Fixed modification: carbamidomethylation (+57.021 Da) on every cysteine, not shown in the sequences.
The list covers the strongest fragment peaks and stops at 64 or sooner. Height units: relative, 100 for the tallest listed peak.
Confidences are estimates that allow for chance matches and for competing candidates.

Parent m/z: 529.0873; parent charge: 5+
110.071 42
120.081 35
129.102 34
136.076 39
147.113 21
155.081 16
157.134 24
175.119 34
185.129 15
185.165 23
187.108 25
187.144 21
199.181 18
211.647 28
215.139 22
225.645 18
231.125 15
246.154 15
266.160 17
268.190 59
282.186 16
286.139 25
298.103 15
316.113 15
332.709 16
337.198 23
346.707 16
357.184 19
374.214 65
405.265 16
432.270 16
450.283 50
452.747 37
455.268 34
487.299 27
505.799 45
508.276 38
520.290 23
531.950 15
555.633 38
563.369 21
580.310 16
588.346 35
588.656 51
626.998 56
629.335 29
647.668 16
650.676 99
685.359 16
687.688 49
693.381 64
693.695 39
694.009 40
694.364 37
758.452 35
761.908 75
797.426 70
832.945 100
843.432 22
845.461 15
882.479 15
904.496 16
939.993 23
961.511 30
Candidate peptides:
  KHALLEADVAAHQDRIDGITIQAR (secure, 99%)
PTMs: none
Calculated mass: 2640.4096 Da
Matched intensity: 64%
Backbone bonds with an ion: 18 of 23
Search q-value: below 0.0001
Observed mass: 2640.400 Da
Order not shown by the fragments: K1-H2, Q13-D17
Peaks accounted for: 110.071 (Imm-H) | 157.134 (int(AL-28)) | 175.119 (y1) | 185.129 (int(AL)) | 187.144 (int(IT-28)) | 215.139 (int(IT)) | 225.645 (b4(2+)) | 246.154 (y2) | 266.160 (b2) | 282.186 (b5(2+)) | 286.139 (int(ADV)) | 298.103 (int(EAD-18)) | 316.113 (int(EAD)) | 337.198 (b3) | 346.707 (b6(2+)) | 357.184 (y3-17) | 374.214 (y3) | 432.270 (b4-18) | 450.283 (b4) | 487.299 (y4) | 508.276 (y13(3+)) | 531.950 (y14(3+)) | 555.633 (y15(3+)) | 563.369 (b5) | 588.346 (y5) | 588.656 (y16(3+)) | 626.998 (y17(3+)) | 647.668 (b18(3+)) | 650.676 (y18(3+)) | 685.359 (b19(3+)) | 693.381 (y12(2+)) | 693.695 (y19(3+)) | 758.452 (y7) | 761.908 (y13(2+)) | 797.426 (y14(2+)) | 832.945 (y15(2+)) | 882.479 (y16(2+)) | 939.993 (y17(2+))

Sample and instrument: Organisms in this study: Homo sapiens and Mus musculus. Digest: trypsin. Fragmentation by HCD.